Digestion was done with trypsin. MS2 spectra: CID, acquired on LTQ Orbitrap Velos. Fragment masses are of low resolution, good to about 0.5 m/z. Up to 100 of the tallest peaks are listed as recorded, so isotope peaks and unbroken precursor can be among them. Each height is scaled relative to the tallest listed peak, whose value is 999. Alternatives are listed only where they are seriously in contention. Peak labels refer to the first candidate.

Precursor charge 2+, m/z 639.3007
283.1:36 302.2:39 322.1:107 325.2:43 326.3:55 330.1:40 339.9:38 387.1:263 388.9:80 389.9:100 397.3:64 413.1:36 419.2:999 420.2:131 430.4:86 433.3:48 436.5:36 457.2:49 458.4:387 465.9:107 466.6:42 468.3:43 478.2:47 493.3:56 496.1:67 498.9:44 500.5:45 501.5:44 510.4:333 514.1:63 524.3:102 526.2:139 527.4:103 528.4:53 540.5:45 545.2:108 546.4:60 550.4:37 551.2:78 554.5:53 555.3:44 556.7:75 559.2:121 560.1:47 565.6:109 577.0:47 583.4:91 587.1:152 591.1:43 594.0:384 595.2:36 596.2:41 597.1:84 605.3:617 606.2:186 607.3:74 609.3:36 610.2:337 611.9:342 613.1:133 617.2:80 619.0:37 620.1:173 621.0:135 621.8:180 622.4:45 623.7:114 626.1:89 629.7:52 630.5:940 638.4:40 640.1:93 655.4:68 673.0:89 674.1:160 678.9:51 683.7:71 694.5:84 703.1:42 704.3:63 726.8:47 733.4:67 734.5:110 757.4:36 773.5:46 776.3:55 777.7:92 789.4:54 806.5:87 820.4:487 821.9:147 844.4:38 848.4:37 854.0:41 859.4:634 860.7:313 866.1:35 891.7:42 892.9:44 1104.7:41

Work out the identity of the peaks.
302.2: a3, 322.1: y2, 330.1: b3, 387.1: b4, 419.2: y3, 420.2: y3 iso1, 465.9: y8-H2O(2+), 510.4: y9(2+), 545.2: b6, 605.3: y4, 606.2: y4 iso1, 630.5: precursor-H2O(2+), 733.4: y5, 820.4: y6, 859.4: b8

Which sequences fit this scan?
[Gln->pyro-Glu]-QFAGASQWPFR
Confidence: 99%